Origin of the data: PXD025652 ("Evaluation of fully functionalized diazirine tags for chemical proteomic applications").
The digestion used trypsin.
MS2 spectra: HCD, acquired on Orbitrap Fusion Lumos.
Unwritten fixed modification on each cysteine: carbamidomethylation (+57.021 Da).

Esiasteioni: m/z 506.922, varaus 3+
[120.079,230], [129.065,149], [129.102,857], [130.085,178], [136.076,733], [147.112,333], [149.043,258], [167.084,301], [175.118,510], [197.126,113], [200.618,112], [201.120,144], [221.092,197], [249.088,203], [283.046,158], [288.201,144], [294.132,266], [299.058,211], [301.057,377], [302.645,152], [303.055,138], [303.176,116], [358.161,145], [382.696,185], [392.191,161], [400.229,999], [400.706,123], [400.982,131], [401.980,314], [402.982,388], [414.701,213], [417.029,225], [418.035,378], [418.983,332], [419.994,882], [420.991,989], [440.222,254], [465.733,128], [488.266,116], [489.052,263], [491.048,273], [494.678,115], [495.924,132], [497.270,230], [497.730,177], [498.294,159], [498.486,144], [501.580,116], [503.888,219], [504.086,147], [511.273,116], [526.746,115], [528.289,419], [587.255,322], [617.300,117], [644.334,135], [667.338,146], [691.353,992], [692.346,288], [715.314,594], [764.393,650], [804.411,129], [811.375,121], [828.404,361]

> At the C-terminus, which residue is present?
Arginine, i.e. R.

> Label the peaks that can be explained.
175.118 is y1, 303.176 is y3, 400.229 is y4, 200.618 is y4^2, 528.289 is y5, 691.353 is y6, 440.222 is b4, 587.255 is b5, 294.132 is b5^2, 715.314 is b6, 358.161 is b6^2, 828.404 is b7, 414.701 is b7^2, 811.375 is b7-17, 136.076 is imm. Y

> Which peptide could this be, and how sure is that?
DRPAM[Oxidation]QLYQPGAR [0.99]